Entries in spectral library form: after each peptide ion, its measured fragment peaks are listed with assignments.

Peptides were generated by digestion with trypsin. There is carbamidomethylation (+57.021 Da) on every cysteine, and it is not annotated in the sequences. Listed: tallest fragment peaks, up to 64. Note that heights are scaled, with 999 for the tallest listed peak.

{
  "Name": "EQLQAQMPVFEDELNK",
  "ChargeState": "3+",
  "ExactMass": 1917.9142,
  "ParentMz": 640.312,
  "Mz": [133.043, 136.076, 147.113, 169.134, 183.077, 185.128, 197.128, 200.103, 225.123, 226.118, 240.098, 241.081, 242.149, 244.129, 245.076, 249.123, 258.108, 261.155, 277.119, 311.134, 321.175, 325.184, 328.163, 344.198, 353.140, 353.181, 370.209, 374.239, 392.144, 450.219, 481.239, 499.251, 503.283, 521.188, 552.281, 553.270, 570.286, 588.260, 589.255, 618.310, 634.350, 660.219, 680.337, 681.326, 698.338, 717.301, 735.389, 747.357, 748.330, 759.298, 802.394, 811.380, 829.384, 836.448, 858.367, 894.420, 945.432, 951.479, 993.497, 994.483, 1008.500, 1064.558, 1090.535, 1092.554],
  "rel_int": [80, 148, 94, 935, 57, 58, 373, 242, 70, 166, 307, 63, 415, 74, 80, 60, 239, 257, 170, 183, 63, 79, 176, 56, 56, 470, 83, 228, 159, 63, 295, 302, 187, 77, 465, 77, 167, 138, 59, 328, 75, 229, 72, 64, 275, 92, 80, 336, 67, 81, 62, 67, 210, 90, 62, 999, 61, 88, 234, 79, 81, 62, 662, 91],
  "assignment": ["", "", "y1", "internal PV-CO", "", "", "internal PV", "internal QA", "", "", "b2-H2O", "b2-NH3", "internal QL", "y2-NH3", "internal ED", "internal FE-CO", "b2", "y2", "internal FE", "", "", "", "internal QAQ", "internal PVF", "", "b3-H2O", "internal QLQ", "y3", "internal FED", "", "b4-H2O", "b4", "y4", "internal FEDE", "b5-H2O", "", "b5", "", "", "y5", "", "", "b6-H2O", "b6-NH3", "b6", "", "", "y6", "", "", "", "b7-H2O", "b7", "", "", "y7", "", "", "y8", "", "", "", "y9", ""]
}
How sure: near certain

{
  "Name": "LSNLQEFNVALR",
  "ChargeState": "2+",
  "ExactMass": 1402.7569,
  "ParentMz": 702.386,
  "Mz": [101.071, 102.055, 110.071, 120.081, 129.102, 130.087, 133.043, 136.076, 147.076, 147.113, 155.118, 157.061, 158.093, 159.092, 173.128, 175.071, 175.119, 183.113, 200.139, 201.087, 201.123, 202.082, 215.138, 228.098, 228.134, 242.149, 252.133, 258.108, 262.118, 270.145, 287.171, 288.202, 297.155, 298.139, 315.166, 325.150, 339.166, 359.240, 375.151, 391.162, 400.254, 426.194, 428.249, 443.222, 458.307, 554.275, 555.331, 572.352, 691.336, 719.419, 778.370, 830.449, 848.463, 891.441, 958.500, 959.493, 976.521, 986.491, 1004.534, 1089.608, 1203.642, 1204.640, 1291.678, 1301.638],
  "rel_int": [167, 80, 80, 222, 104, 41, 44, 149, 35, 106, 114, 108, 34, 45, 163, 33, 481, 108, 468, 148, 254, 297, 40, 123, 135, 108, 35, 41, 35, 43, 30, 149, 310, 29, 715, 42, 37, 339, 113, 31, 161, 42, 173, 48, 126, 42, 29, 283, 79, 712, 229, 98, 992, 90, 97, 220, 999, 40, 76, 243, 82, 121, 39, 80],
  "assignment": ["Imm-Q", "Imm-E", "", "Imm-F", "", "", "", "", "", "", "", "", "y1-NH3", "", "a2", "", "y1", "b2-H2O", "internal NL-CO", "", "b2", "internal SN", "", "", "internal NL", "internal LQ", "", "internal QE", "internal FN", "", "a3", "y2", "b3-H2O", "b3-NH3", "b3", "", "", "y3", "", "internal EFN", "a4", "", "b4", "internal SNLQ", "y4", "", "", "y5", "", "y6", "", "y7-H2O", "y7", "", "", "y8-NH3", "y8", "", "", "y9", "y10", "y10 iso1", "", ""]
}
How sure: near certain

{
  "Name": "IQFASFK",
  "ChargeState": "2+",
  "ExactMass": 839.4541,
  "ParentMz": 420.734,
  "Mz": [60.045, 61.029, 69.070, 70.065, 71.086, 72.081, 74.060, 84.045, 84.081, 86.096, 87.056, 101.071, 102.055, 110.071, 115.087, 120.081, 127.087, 129.102, 130.086, 131.118, 136.076, 143.117, 147.113, 149.024, 155.082, 157.134, 172.108, 173.092, 175.119, 201.087, 201.124, 225.123, 226.119, 242.150, 291.168, 294.181, 306.144, 329.146, 381.214, 391.193, 400.183, 415.219, 452.247, 504.277, 599.319, 710.353],
  "rel_int": [14, 28, 46, 186, 11, 146, 15, 81, 96, 999, 11, 93, 41, 51, 21, 99, 12, 82, 41, 59, 31, 45, 65, 23, 24, 10, 32, 37, 38, 34, 25, 10, 34, 31, 12, 32, 12, 11, 26, 41, 12, 15, 23, 14, 33, 14],
  "assignment": ["Imm-S", "", "", "", "", "", "", "Imm-Q-NH3", "Imm-K-NH3", "Imm-L/I", "", "Imm-Q", "", "", "", "Imm-F", "", "y1-H2O", "y1-NH3", "", "", "", "y1", "", "", "", "", "", "", "", "", "b2-NH3", "", "b2", "", "y2", "internal FAS", "", "y3", "", "", "", "y4", "", "y5", "y6-NH3"]
}
How sure: near certain

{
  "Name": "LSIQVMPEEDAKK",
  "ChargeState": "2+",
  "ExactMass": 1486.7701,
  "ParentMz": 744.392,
  "Mz": [104.052, 110.071, 129.102, 131.118, 147.113, 159.076, 173.128, 175.118, 183.112, 200.139, 201.124, 209.128, 210.123, 227.101, 228.134, 237.123, 242.150, 254.148, 272.160, 275.207, 282.145, 296.195, 300.155, 306.160, 311.171, 329.181, 331.233, 341.218, 346.244, 356.147, 359.177, 393.211, 410.238, 411.185, 425.237, 428.250, 429.197, 442.264, 461.271, 471.172, 523.322, 532.252, 541.333, 542.208, 590.310, 660.355, 670.301, 688.317, 761.397, 816.409, 848.430, 849.421, 945.832, 947.453, 949.452, 961.502, 1029.478, 1046.512, 1060.579, 1157.545, 1171.614, 1174.557, 1189.619, 1190.607],
  "rel_int": [48, 39, 473, 141, 123, 112, 271, 38, 120, 142, 345, 63, 39, 40, 171, 128, 345, 175, 299, 52, 256, 268, 39, 156, 41, 235, 121, 161, 149, 60, 55, 40, 154, 307, 38, 152, 67, 160, 61, 171, 56, 205, 42, 172, 50, 42, 190, 45, 39, 999, 301, 50, 38, 598, 53, 225, 46, 430, 138, 167, 42, 120, 251, 138],
  "assignment": ["Imm-M", "", "y1-H2O", "", "y1", "", "a2", "", "b2-H2O", "internal AK", "b2", "", "", "internal PE", "internal QV", "", "internal IQ", "", "", "y2", "", "b3-H2O", "", "", "internal SIQ-H2O", "internal SIQ", "", "internal IQV", "y3", "internal PEE", "internal QVM", "", "", "", "b4-NH3", "internal SIQV", "", "b4", "y4", "internal PEED", "b5-H2O", "", "b5", "internal PEEDA", "y5", "", "internal PEEDAK", "", "", "y7", "", "", "", "y8", "", "", "", "y9", "", "y10-NH3", "", "", "", ""]
}
How sure: near certain

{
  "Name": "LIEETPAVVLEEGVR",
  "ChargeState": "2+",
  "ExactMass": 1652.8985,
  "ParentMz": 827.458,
  "Mz": [120.081, 129.102, 136.076, 143.118, 169.097, 172.108, 175.119, 199.180, 200.103, 201.123, 213.088, 215.139, 227.175, 229.119, 231.097, 233.165, 241.082, 243.133, 244.166, 259.093, 268.166, 299.169, 316.114, 324.118, 331.208, 342.129, 356.217, 360.140, 372.177, 376.186, 407.228, 427.227, 428.212, 455.212, 457.267, 460.250, 473.225, 485.259, 541.289, 557.256, 589.294, 614.276, 652.316, 702.377, 714.424, 727.365, 801.444, 872.393, 900.508, 901.523, 926.580, 964.425, 971.550, 972.539, 1068.604, 1096.679, 1125.622, 1169.648, 1225.724, 1298.696, 1354.764, 1409.707, 1410.745, 1427.733],
  "rel_int": [55, 36, 37, 31, 60, 66, 73, 419, 119, 36, 18, 19, 224, 35, 40, 41, 58, 58, 50, 92, 50, 46, 20, 35, 47, 90, 73, 110, 47, 44, 53, 19, 16, 44, 15, 74, 52, 51, 15, 16, 52, 40, 16, 104, 99, 15, 167, 17, 94, 36, 113, 19, 50, 35, 999, 51, 35, 162, 15, 127, 35, 16, 33, 173],
  "assignment": ["", "", "", "", "internal PA", "", "y1", "a2", "", "", "internal ET-H2O", "internal IE-CO", "b2", "", "internal ET", "", "internal EE-H2O", "internal IE", "", "internal EE", "internal PAV", "", "internal EEG", "", "y3", "internal EET-H2O", "b3", "internal EET", "internal IEE", "", "", "", "", "", "a4", "y4", "internal IEET", "b4", "", "", "y5", "", "", "y6", "", "", "y7", "", "y8", "", "", "", "y9", "", "y10", "", "", "y11", "", "y12", "", "", "", "y13"]
}
How sure: near certain